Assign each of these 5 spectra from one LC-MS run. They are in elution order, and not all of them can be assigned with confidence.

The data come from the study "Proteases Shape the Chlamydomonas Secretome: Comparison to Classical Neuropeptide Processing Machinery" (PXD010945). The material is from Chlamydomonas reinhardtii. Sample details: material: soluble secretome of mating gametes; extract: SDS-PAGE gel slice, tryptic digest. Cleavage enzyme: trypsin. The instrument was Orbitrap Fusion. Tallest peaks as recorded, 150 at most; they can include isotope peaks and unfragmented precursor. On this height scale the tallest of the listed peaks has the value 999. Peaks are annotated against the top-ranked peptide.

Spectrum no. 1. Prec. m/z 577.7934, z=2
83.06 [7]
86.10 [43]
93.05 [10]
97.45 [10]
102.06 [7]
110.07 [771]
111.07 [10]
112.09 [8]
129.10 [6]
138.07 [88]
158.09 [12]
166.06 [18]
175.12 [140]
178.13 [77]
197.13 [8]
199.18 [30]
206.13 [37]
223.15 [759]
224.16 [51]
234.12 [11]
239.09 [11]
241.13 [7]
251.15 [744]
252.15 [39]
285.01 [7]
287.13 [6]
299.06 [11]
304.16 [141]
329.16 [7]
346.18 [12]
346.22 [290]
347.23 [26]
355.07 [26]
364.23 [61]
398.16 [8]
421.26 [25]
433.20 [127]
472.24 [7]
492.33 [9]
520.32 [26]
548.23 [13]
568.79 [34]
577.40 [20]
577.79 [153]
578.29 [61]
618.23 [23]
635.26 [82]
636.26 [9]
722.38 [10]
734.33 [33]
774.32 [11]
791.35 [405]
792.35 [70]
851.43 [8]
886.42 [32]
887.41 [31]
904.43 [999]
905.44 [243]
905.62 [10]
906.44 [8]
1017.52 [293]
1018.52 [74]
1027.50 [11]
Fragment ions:
175.12,y1 +R
304.16,y2 +E
433.20,y3 +E
548.23,y4 +D
635.26,y5 +S
734.33,y6 +V
791.35,y7 +G
904.43,y8 +L
1017.52,y9 +L
251.15,b2 +HL
364.23,b3 +L
421.26,b4 +G
520.32,b5 +V
722.38,b7 +SD
851.43,b8 +E
158.09,y1-NH3
287.13,y2-NH3
618.23,y5-NH3
774.32,y7-NH3
886.42,y8-H2O
887.41,y8-NH3
346.22,b3-H2O
223.15,a2
492.33,a5
568.79,precursor-H2O 2+
577.79,precursor 2+
86.10,immonium L/I
102.06,immonium E
110.07,immonium H
112.09,immonium R-NH3
111.07,immonium H 13C
224.16,a2 13C
252.15,b2 13C
347.23,b3-H2O 13C
578.29,precursor 2+ 13C
636.26,y5 13C
792.35,y7 13C
905.44,y8 13C
906.44,y8 13C2
1018.52,y9 13C
Ranked matches: {"HLLGVSDEER": "99%"}
Formula: C48H79N15O18
Protein match: Peptidase M16C associated domain-containing protein (CHLRE_01g020918v5, A0A2K3E651)

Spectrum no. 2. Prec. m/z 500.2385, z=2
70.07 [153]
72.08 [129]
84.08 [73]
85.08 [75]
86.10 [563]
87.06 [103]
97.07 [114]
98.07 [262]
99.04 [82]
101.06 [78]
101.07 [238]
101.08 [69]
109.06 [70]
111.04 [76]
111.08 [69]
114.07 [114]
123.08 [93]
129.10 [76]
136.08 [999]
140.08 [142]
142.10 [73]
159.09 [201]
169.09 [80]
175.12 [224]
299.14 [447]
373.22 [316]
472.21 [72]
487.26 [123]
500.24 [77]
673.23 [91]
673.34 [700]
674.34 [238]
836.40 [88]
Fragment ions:
175.12,y1 +R
373.22,y3 +PT
487.26,y4 +N
673.34,y5 +W
836.40,y6 +Y
299.14,a2
70.07,immonium P
87.06,immonium N
136.08,immonium Y
159.09,immonium W
674.34,y5 13C
Ranked matches: {"YYWNPTR": "99%"}
Formula: C48H62N12O12

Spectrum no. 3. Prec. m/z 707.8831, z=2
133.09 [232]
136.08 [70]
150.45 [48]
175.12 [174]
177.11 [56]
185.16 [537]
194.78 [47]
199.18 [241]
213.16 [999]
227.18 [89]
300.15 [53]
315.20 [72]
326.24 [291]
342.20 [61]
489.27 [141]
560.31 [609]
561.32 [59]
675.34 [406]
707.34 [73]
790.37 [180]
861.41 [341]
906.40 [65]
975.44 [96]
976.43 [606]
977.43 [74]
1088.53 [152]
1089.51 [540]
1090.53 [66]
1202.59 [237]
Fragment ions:
175.12,y1 +R
861.41,y7
1089.51,y9 +DI
1202.59,y10 +L
213.16,b2 +IV
326.24,b3 +L
185.16,a2
342.20,internal-LDI
Ranked matches: {"IVLDIQDDEAKR": "60%", "IVLIDQDDEAKR": "10%", "none of these": "30%"}
These differ by one swap of neighbours.

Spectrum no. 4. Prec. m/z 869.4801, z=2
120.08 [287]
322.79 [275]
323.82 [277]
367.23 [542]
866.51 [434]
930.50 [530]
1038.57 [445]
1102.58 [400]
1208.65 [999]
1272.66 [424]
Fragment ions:
930.50,y8
1102.58,y10 +GD
1272.66,y12 +GL
367.23,b4
866.51,y8-CH4SO
Ranked matches: {"APVVVGLGDPVM[+15.9949]DILAR": "90%"}
Formula: C77H132N20O23S
Protein match: Carbohydrate kinase PfkB domain-containing protein (CHLRE_07g331800v5, A0A2K3DJZ6)

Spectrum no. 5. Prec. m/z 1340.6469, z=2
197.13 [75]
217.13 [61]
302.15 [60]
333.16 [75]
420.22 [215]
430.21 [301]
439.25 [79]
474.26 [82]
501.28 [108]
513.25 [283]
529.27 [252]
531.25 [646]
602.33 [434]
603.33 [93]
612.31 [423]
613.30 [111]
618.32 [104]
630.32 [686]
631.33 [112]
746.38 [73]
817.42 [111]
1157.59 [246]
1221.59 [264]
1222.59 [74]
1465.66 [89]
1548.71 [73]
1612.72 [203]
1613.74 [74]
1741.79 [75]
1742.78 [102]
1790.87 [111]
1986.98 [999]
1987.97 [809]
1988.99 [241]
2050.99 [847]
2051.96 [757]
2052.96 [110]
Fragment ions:
474.26,y4
618.32,y6 +SG
746.38,y7 +Q
817.42,y8 +A
1221.59,y12
1465.66,y14 +ED
1612.72,y15 +F
1741.79,y16 +E
2050.99,y19 +PVL
531.25,b5
630.32,b6 +V
1157.59,y12-CH4SO
1790.87,y17-CH4SO
1986.98,y19-CH4SO
513.25,b5-H2O
612.31,b6-H2O
613.30,b6-NH3
602.33,a6
197.13,internal-VP
302.15,internal-PFG
333.16,internal-FGQ
430.21,internal-PFGQ
439.25,internal-PVLE
529.27,internal-PFGQV
603.33,a6 13C
631.33,b6 13C
1222.59,y12 13C
1742.78,y16 13C
Ranked matches: {"TPFGQVPVLEFEDGSM[+15.9949]LAQSGAIDR": "90%"}
Formula: C117H182N30O40S
Protein match: Uncharacterized protein (CHLRE_16g682725v5, A8JBB4)